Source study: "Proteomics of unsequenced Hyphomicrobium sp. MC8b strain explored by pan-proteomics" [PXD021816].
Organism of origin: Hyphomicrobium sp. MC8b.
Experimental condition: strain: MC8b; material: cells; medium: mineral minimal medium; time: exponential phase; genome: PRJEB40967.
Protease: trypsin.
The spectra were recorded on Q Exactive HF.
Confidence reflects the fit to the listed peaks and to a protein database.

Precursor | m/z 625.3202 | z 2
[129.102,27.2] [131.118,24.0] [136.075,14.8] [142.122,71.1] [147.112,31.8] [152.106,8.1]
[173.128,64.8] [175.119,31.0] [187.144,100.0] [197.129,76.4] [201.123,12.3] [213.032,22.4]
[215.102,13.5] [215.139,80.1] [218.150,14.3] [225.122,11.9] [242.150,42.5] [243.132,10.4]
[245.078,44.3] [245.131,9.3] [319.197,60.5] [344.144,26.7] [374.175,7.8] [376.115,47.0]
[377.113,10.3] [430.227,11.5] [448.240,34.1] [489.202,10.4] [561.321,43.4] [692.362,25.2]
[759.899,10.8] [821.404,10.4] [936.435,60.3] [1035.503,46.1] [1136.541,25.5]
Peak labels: 129.102 -> y1-H2O+, 147.112 -> y1+, 187.144 -> a2+, 197.129 -> b2-H2O+, 201.123 -> y2-NH3+, 215.102 -> internal VD, 215.139 -> b2+, 218.150 -> y2+, 225.122 -> internal LE-H2O, 243.132 -> internal LE, 245.078 -> internal DE, 245.131 -> internal ML, 319.197 -> y3+, 344.144 -> internal VDE, 374.175 -> internal EML, 376.115 -> internal DEM, 430.227 -> y4-H2O+, 448.240 -> y4+, 489.202 -> internal DEML, 561.321 -> y5+, 692.362 -> y6+, 821.404 -> y7+, 936.435 -> y8+, 1035.503 -> y9+, 1136.541 -> y10+
Potential peptides:
  ITVDEMLETAK | 0.99
Modifications: none
Calculated monoisotopic mass: 1248.6272 Da
Mass error: -1.0 ppm
Matched intensity: 74%
Cleavages seen: 10 of 10
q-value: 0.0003
Measured neutral mass: 1248.626 Da
Residues whose order the peaks leave open: none